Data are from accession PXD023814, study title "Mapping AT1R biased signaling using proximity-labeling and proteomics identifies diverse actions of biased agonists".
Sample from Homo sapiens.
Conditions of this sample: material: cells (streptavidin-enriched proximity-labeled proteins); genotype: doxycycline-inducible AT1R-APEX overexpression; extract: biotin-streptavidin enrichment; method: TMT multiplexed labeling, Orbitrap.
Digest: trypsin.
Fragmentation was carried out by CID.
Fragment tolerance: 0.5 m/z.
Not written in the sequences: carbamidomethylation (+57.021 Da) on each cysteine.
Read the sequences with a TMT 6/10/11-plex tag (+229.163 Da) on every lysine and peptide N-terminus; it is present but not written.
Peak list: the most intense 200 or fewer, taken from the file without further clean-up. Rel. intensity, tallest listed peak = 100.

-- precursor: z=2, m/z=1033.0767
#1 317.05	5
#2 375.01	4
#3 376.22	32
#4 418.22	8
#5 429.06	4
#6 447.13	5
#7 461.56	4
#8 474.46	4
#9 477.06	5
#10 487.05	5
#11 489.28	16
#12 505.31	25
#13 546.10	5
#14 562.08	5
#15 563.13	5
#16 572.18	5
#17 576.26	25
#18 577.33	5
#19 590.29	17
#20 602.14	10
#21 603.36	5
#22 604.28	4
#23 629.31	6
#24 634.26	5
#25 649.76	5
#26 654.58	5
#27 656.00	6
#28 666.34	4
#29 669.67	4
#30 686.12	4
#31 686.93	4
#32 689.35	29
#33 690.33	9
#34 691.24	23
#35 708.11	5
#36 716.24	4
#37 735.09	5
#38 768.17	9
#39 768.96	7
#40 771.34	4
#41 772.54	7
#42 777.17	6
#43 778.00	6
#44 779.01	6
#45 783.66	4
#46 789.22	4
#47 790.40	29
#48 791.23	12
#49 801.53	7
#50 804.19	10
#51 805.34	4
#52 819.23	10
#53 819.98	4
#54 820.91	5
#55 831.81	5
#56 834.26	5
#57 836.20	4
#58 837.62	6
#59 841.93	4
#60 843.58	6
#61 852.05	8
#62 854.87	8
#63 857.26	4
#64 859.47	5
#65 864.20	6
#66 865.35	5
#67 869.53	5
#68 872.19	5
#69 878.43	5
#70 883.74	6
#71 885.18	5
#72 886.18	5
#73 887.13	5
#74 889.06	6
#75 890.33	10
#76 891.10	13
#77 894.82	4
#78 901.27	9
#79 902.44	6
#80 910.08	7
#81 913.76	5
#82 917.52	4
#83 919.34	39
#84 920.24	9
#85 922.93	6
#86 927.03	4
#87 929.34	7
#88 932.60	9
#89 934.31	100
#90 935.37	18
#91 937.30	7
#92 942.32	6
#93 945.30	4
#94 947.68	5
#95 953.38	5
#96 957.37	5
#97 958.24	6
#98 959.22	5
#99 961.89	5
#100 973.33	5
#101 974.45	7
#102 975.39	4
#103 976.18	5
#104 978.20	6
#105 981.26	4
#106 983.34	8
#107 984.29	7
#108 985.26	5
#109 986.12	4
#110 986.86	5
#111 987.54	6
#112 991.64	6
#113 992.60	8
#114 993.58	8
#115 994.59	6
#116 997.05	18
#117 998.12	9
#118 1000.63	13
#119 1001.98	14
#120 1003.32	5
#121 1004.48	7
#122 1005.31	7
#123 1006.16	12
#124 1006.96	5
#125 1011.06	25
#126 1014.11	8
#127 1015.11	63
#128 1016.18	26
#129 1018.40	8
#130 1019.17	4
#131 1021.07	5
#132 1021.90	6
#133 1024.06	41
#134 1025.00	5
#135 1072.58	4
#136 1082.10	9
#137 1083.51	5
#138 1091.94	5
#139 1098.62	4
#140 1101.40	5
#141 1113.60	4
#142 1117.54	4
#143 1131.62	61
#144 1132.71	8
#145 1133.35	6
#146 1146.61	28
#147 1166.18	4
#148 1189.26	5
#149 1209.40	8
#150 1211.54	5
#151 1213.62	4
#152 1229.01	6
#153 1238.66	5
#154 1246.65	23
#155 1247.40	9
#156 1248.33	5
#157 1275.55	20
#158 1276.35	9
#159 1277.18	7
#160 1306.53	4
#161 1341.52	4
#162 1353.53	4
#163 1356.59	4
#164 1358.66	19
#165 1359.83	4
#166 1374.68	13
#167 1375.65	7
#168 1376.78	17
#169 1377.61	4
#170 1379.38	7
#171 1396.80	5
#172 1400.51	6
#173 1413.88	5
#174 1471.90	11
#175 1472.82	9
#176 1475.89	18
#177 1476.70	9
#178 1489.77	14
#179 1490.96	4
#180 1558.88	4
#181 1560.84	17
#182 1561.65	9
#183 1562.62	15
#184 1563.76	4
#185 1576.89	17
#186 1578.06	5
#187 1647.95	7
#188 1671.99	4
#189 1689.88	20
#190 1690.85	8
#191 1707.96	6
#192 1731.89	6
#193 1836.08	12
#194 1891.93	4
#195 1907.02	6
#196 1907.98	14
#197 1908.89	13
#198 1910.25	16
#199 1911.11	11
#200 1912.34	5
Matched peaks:
m/z 376.22: y1 +K
m/z 505.31: y2 +E
m/z 576.26: y3 +A
m/z 689.35: y4 +L
m/z 790.40: y5 +T
m/z 919.34: y6 +E
m/z 1131.62: y8 +VI
m/z 1246.65: y9 +D
m/z 1374.68: y10 +Q
m/z 1475.89: y11 +T
m/z 1576.89: y12 +T
m/z 317.05: b1 +S
m/z 418.22: b2 +T
m/z 489.28: b3 +A
m/z 590.29: b4 +T
m/z 691.24: b5 +T
m/z 819.23: b6 +Q
m/z 934.31: b7 +D
m/z 1146.61: b9 +VI
m/z 1275.55: b10 +E
m/z 1376.78: b11 +T
m/z 1489.77: b12 +L
m/z 1560.84: b13 +A
m/z 1689.88: b14 +E
m/z 1113.60: y8-H2O
m/z 1558.88: y12-H2O
m/z 1731.89: y14-NH3
m/z 572.18: b4-H2O
m/z 1358.66: b11-H2O
m/z 1024.06: p-H2O++
m/z 577.33: y3 isotope
m/z 690.33: y4 isotope
m/z 791.23: y5 isotope
m/z 920.24: y6 isotope
m/z 935.37: b7 isotope
m/z 1132.71: y8 isotope
m/z 1276.35: b10 isotope
m/z 1359.83: b11-H2O isotope
m/z 1375.65: y10 isotope
m/z 1377.61: b11 isotope
m/z 1476.70: y11 isotope
m/z 1490.96: b12 isotope
m/z 1561.65: b13 isotope
m/z 1578.06: y12 isotope
m/z 1690.85: b14 isotope
Proposed peptide: STATTQDVIETLAEK - 99%
Calculated monoisotopic mass: 2064.1356 Da
Precursor mass error: +1.6 ppm
Explained intensity: 43%
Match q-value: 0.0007
Taxon: Homo sapiens
Specificity: one end was not made by the enzyme